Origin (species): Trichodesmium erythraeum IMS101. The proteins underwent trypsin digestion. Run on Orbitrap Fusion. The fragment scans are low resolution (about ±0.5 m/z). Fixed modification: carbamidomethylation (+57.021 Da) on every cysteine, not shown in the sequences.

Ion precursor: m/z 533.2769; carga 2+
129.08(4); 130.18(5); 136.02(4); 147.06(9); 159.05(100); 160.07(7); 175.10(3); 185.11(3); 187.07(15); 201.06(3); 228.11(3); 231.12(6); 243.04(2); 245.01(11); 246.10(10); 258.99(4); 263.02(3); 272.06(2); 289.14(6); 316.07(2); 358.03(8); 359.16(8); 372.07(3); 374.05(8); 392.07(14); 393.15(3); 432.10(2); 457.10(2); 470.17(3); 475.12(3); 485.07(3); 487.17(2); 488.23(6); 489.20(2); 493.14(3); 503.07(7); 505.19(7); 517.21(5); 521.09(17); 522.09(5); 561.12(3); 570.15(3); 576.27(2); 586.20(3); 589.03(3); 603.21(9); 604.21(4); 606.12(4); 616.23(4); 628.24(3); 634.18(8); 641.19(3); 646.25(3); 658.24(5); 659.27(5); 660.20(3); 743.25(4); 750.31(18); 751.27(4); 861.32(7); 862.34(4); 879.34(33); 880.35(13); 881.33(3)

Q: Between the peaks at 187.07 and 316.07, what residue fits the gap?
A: With a residue mass of 129.04, glutamate (E) matches the gap of 129.00.

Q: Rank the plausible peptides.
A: SVEFDEIVK 99%

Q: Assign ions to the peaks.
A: y1 +K = 147.06, y2 +V = 246.10, y3 +I = 359.16, y4 +E = 488.23, y4(2+) = 245.01, y5 +D = 603.21, y6 +F = 750.31, y7 +E = 879.34, b2 +SV = 187.07, b3 +E = 316.07, y1-H2O = 129.08, y2-H2O = 228.11, y4-H2O = 470.17, y5-NH3 = 586.20, y7-H2O = 861.32, a2 = 159.05, y4+i = 489.20, y5+i = 604.21, y6+i = 751.27, y7+i = 880.35